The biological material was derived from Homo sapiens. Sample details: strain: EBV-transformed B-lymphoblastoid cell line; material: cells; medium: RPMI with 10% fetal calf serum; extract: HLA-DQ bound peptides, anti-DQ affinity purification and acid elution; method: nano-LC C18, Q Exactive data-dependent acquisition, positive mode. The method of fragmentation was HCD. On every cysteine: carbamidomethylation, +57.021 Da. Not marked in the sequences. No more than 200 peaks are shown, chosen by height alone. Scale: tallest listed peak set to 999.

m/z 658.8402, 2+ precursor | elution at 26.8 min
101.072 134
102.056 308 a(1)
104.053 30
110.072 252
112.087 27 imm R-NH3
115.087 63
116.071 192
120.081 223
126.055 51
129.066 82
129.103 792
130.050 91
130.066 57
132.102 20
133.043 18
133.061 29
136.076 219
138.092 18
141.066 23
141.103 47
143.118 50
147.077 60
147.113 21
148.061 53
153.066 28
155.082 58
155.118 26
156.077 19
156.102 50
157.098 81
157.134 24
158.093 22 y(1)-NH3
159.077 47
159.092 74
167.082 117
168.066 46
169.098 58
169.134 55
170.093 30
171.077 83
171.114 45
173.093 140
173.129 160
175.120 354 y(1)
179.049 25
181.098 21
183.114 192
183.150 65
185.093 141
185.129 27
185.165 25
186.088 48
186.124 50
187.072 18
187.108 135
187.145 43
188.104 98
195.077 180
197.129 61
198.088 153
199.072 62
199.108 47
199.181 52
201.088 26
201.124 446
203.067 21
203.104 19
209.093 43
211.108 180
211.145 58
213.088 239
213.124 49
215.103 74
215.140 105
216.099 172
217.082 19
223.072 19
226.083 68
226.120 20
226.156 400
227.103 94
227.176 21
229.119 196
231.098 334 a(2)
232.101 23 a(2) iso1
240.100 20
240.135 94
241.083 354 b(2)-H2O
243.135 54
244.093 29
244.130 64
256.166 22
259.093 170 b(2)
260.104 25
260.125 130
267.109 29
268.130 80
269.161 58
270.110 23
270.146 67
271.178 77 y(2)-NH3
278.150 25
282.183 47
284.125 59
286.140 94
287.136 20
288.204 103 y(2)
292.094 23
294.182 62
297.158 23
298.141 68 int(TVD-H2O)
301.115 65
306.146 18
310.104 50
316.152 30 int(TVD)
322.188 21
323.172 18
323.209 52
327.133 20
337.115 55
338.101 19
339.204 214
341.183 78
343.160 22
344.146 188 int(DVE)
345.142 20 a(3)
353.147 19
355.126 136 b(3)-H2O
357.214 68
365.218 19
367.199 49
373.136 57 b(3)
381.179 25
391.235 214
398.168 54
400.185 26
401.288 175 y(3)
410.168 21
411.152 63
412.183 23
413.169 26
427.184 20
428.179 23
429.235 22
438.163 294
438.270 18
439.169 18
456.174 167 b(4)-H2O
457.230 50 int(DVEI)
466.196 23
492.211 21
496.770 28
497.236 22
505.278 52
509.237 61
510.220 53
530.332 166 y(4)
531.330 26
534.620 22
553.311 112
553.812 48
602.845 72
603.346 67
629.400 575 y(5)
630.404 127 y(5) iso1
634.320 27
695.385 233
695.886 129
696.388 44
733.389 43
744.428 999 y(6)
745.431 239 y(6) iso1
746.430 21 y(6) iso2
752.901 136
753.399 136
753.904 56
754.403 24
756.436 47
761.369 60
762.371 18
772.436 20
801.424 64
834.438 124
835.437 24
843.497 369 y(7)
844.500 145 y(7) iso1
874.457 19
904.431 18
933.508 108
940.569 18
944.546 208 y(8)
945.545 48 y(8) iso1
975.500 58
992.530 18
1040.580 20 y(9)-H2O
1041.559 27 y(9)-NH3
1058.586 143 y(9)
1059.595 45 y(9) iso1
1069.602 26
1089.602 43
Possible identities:
#1 EENTVDVEILR (99%)
PTMs: none | Formula: C55H93N15O22 | Theoretical neutral mass: 1315.6620 Da | Precursor error: +3.0 ppm | Share of listed intensity explained: 32% | Bond coverage: 9 of 10 | Protein match: Desmocollin-2 (DSC2, Q02487) | Location: 365-375 | Measured neutral mass: 1315.666 Da